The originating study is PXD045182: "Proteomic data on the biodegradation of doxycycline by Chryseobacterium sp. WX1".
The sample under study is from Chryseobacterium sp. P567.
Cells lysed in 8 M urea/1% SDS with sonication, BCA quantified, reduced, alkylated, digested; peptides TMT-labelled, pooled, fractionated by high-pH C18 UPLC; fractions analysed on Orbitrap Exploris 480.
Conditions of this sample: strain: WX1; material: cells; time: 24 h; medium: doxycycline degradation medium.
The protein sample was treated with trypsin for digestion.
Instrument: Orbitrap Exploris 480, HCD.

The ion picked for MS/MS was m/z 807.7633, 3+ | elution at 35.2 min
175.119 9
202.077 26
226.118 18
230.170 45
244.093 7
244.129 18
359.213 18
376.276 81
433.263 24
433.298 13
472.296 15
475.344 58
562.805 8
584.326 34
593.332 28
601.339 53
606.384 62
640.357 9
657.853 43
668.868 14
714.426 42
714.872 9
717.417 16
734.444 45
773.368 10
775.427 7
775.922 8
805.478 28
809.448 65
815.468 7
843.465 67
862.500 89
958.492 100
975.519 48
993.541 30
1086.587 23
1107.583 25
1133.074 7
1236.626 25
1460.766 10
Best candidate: EIELEDK(tmt)VENMGAQMVK(tmt)
Probability correct: 99%
Other contenders: n/a
Precursor error: -0.7 ppm | Intensity explained: 54% | Bonds covered: 10 of 16 | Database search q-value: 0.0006 | Observed mass: 2420.268 Da | Residues the ladder does not order: E1-K7
Labelled peaks: 230.170 whole tag, 244.093 int. EN, 359.213 y4-NH3++, 376.276 y1+, 475.344 y2+, 584.326 b8-H2O++, 593.332 b8++, 606.384 y3+, 657.853 b9++, 714.872 b10++, 717.417 y4-NH3+, 734.444 y4+, 805.478 y5+, 862.500 y6+, 993.541 y7+, 1086.587 b7+, 1107.583 y8+, 1236.626 y9+